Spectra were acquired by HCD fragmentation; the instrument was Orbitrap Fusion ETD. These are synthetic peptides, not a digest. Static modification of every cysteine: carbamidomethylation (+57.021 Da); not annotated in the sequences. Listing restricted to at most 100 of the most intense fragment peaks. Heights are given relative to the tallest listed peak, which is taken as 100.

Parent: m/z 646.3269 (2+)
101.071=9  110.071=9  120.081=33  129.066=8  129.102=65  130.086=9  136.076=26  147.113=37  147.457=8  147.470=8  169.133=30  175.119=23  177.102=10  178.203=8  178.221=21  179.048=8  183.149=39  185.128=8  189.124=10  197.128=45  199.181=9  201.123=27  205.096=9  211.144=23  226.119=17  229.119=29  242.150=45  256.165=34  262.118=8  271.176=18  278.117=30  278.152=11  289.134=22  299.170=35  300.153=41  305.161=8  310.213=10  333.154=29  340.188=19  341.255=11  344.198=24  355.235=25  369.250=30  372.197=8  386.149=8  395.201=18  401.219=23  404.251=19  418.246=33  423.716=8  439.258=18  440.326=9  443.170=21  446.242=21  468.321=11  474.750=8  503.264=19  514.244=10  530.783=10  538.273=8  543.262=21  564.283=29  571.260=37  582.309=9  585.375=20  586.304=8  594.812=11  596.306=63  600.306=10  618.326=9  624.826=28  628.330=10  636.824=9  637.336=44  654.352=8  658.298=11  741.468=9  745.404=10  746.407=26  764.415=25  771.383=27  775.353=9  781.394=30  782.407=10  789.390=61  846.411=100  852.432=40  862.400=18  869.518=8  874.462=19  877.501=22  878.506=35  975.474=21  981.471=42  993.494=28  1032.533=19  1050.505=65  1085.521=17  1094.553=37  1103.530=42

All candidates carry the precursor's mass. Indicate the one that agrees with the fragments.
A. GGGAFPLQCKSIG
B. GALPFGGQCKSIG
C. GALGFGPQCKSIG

Answer: C
Ion types: b and y; matched: 5 for A, 9 for B and 17 for C.

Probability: 99%
Annotated peaks: 101.07 a2+ | 120.08 imm. F | 129.07 b2+ | 189.12 y2+ | 242.15 b3+ | 262.12 int GFG | 271.18 a4+ | 299.17 b4+ | 386.15 int PQC | 395.20 y7++ | 404.25 y4+ | 418.25 a5+ | 423.72 y8++ | 443.17 int GPQC | 446.24 b5+ | 503.26 b6+ | 514.24 int PQCK | 543.26 b11-H2O++ | 564.28 y5+ | 582.31 y11++ | 600.31 b7+ | 637.34 p-H2O++ | 771.38 y7-H2O+ | 789.39 y7+ | 846.41 y8+ | 975.47 y9-H2O+ | 993.49 y9+ | 1050.51 y10+ | 1085.52 b11-H2O+ | 1103.53 b11+